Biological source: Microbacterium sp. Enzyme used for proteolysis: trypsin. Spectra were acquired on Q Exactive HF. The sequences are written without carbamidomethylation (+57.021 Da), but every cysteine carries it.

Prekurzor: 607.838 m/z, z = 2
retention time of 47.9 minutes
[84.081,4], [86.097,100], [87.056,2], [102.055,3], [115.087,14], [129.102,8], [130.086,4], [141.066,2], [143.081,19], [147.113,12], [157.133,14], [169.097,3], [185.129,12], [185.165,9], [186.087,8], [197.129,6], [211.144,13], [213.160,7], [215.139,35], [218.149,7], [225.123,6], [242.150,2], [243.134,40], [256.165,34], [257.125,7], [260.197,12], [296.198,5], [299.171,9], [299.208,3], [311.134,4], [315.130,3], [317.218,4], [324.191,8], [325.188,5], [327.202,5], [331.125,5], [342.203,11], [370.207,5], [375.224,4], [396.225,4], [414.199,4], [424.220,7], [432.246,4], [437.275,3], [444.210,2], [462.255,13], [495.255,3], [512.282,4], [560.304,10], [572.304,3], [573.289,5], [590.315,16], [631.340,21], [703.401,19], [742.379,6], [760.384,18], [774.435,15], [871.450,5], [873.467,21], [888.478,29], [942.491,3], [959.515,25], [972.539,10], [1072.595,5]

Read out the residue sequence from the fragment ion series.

The neutral mass is 1213.661 Da for the 2+ precursor at m/z 607.838.

y series, read from the C-terminus, beginning at water plus a proton (19.018):
y1 147.113: +128.095 = K
y2 260.197: +113.084 = L/I
y3 375.224: +115.027 = D
y4 462.255: +87.031 = S
y5 590.315: +128.060 = Q
y6 703.401: +113.086 = L/I
y7 774.435: +71.034 = A
y8 888.478: +114.043 = N
y9 959.515: +71.037 = A
y10 1072.595: +113.080 = L/I
Whole peptide (MH+) minus the last y ion: 142.07 = tentatively A + A

Here is the b series, read from the N-terminus and starting from a proton (1.007):
b2 143.081: +142.074 = tentatively A + A
b3 256.165: +113.084 = L/I
b4 327.202: +71.037 = A
b6 512.282: +185.080 = a gap that could be A + N, or G + Q

From these steps alone: (142.074 Da)LANALQSDLK. Each L may be isoleucine.

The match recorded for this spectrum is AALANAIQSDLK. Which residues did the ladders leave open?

AA accounts for the 142.074 gap (calc. 142.074).
Calculated mass 1213.667 Da; observed 1213.661 Da.

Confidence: 0.99
Marked peaks: [(86.097, "imm. L/I"), (256.165, "b3"), (888.478, "y8"), (959.515, "y9"), (143.081, "b2"), (703.401, "y6"), (590.315, "y5"), (774.435, "y7"), (115.087, "a2"), (157.133, "int. AL-CO"), (462.255, "y4"), (260.197, "y2"), (147.113, "y1"), (185.129, "int. AL"), (299.171, "int. LAN"), (186.087, "int. AN"), (129.102, "y1-H2O"), (424.220, "b5-NH3"), (257.125, "int. ANA"), (1072.595, "y10"), (871.450, "y8-NH3"), (370.207, "int. ALAN"), (573.289, "y5-NH3"), (331.125, "int. QSD"), (327.202, "b4"), (375.224, "y3"), (130.086, "y1-NH3"), (84.081, "imm. K-NH3"), (512.282, "b6"), (495.255, "b6-NH3"), (942.491, "y9-NH3"), (299.208, "a4"), (572.304, "y5-H2O"), (87.056, "imm. N"), (242.150, "int. IQ"), (444.210, "int. IQSD")]